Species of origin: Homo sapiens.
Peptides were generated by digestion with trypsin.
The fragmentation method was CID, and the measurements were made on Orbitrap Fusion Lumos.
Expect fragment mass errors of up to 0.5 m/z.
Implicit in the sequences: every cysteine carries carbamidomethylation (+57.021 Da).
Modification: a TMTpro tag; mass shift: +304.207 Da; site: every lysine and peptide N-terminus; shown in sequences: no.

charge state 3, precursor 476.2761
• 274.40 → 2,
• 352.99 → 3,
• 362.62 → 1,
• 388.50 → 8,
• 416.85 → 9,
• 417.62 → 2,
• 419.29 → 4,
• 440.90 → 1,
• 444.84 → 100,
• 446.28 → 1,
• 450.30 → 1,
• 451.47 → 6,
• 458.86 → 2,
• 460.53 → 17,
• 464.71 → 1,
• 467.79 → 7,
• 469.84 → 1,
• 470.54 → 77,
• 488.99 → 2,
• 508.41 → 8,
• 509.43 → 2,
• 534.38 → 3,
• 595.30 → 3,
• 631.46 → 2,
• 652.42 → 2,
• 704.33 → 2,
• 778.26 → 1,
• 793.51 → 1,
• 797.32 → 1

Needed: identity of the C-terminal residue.
K (lysine).

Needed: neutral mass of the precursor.
1425.806 Da, which is the difference m/z − 1.00728 multiplied by 3.

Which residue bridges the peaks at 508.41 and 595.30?
Observed difference: 86.89. Matching residue: serine (S). Residue mass: 87.03.

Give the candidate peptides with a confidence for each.
EAAGAAGSGK, 0.99

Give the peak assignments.
508.41 y2+, 595.30 y3+, 652.42 y4+, 388.50 b6++, 416.85 b7++, 460.53 b8++, 470.54 parent-H2O+++, 509.43 y2+ M+1